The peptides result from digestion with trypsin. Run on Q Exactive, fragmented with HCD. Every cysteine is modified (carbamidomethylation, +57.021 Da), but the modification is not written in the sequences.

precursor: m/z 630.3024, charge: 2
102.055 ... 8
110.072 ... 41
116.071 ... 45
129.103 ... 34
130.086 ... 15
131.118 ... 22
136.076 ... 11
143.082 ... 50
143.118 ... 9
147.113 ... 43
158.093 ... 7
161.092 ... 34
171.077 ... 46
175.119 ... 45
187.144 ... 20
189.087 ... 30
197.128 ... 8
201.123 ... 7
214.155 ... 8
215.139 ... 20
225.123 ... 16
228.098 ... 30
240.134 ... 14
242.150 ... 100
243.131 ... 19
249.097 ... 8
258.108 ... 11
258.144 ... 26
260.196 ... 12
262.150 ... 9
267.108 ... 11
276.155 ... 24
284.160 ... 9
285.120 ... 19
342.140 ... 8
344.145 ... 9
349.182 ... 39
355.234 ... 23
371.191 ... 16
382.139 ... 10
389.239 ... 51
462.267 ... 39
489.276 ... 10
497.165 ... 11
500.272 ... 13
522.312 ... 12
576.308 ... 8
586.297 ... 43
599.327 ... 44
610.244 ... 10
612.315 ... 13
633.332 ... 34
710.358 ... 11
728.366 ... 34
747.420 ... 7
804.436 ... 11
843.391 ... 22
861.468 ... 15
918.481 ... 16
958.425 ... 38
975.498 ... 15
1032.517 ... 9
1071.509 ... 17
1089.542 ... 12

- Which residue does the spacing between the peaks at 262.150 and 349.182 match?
  The interval measures 87.032 and matches serine (S), residue mass 87.032.

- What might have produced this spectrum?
  #1 STLDDEHLSSR (0.90)

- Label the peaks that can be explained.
  * 102.055 = Imm-E
* 110.072 = Imm-H
* 158.093 = y1-NH3
* 161.092 = a2
* 171.077 = b2-H2O
* 175.119 = y1
* 189.087 = b2
* 262.150 = y2
* 284.160 = b3-H2O
* 344.145 = int(LDD)
* 349.182 = y3
* 462.267 = y4
* 497.165 = int(DDEH)
* 599.327 = y5
* 710.358 = y6-H2O
* 728.366 = y6
* 843.391 = y7
* 958.425 = y8
* 1071.509 = y9

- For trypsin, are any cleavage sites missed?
  None were missed.

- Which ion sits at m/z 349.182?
  m/z 349.182 is labelled y3, which refers to the last 3 residues (SSR), charge 1+.

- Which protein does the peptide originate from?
  Heat shock 70 kDa protein cognate 1 (Hsc70-1, P29843), residues 551 to 561 (shared; other genes: 1).

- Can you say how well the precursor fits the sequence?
  Calculated m/z 630.2968 implies an error of +9.0 ppm.